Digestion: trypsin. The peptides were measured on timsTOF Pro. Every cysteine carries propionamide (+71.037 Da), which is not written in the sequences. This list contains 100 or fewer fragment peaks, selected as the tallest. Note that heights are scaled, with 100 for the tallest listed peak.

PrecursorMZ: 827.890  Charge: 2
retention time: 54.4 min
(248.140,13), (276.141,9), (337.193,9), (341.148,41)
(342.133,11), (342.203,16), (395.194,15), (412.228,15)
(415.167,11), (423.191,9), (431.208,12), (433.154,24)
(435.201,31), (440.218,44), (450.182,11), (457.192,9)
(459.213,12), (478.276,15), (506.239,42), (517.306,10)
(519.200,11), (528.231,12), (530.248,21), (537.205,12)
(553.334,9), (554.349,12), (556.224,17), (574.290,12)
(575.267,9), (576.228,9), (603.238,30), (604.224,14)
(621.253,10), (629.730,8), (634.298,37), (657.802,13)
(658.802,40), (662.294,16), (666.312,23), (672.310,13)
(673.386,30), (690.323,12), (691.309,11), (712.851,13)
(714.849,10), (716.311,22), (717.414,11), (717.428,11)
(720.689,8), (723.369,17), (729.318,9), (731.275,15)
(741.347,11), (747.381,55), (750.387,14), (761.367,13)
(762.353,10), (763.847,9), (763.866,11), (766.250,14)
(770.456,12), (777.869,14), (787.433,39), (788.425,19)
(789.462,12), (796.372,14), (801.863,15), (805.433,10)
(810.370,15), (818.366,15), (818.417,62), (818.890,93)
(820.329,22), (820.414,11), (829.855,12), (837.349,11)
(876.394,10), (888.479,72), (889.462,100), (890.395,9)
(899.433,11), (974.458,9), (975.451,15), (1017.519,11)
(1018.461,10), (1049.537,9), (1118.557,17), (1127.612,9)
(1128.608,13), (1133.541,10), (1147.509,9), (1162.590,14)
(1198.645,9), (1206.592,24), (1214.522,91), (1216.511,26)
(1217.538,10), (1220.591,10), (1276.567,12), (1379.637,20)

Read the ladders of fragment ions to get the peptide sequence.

Neutral mass 1653.765 Da (precursor m/z 827.890, 2+).

With water plus a proton (19.018) as the starting point, the y ladder from the C-terminus reads:
y? 435.201: +416.183 = an open gap
y? 506.239: +71.038 = A
y? 634.298: +128.059 = Q
y? 747.381: +113.083 = L/I
y? 818.417: +71.036 = A
y? 889.462: +71.045 = A
y? 1017.519: +128.057 = Q
y? 1118.557: +101.038 = T
y? 1379.637: +261.080 = perhaps C(+71.04) + S, or M(+15.99) + N (order unknown)
Spacing between the final y ion and MH+: 275.14 = perhaps F + Q, or K + M(+15.99) (order unknown)

The b series goes from the N-terminus, and its starting value is a proton (1.007):
b? 450.182: +449.175 = an open gap
b? 537.205: +87.023 = S
b? 837.349: +300.144 = an open gap

From b 450.182, y 1379.637 and the neutral mass: 174.04 = C(+71.04)

Together the steps give [275.14 Da]CSTQAALQA[416.183 Da], with each open stretch written as its mass. Read L as L or I.

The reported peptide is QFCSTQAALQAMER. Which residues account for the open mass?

Gap 275.14 -> QF (275.127)
Gap 416.183 -> MER (416.184)
Total: 1653.760 Da calculated, 1653.765 Da from the precursor.

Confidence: 99%
Peak identities: a(2) at 248.140; b(3)-NH3 at 433.154; y(3) at 435.201; b(3) at 450.182; y(4) at 506.239; b(4)-H2O at 519.200; b(4) at 537.205; y(5) at 634.298; y(12)++ at 690.323; y(6) at 747.381; y(13)++ at 763.866; y(7) at 818.417; precursor-H2O++ at 818.890; b(7)-NH3 at 820.329; b(7) at 837.349; y(8) at 889.462; b(8)-H2O at 890.395; y(9) at 1017.519; y(10) at 1118.557; b(11) at 1220.591; y(12) at 1379.637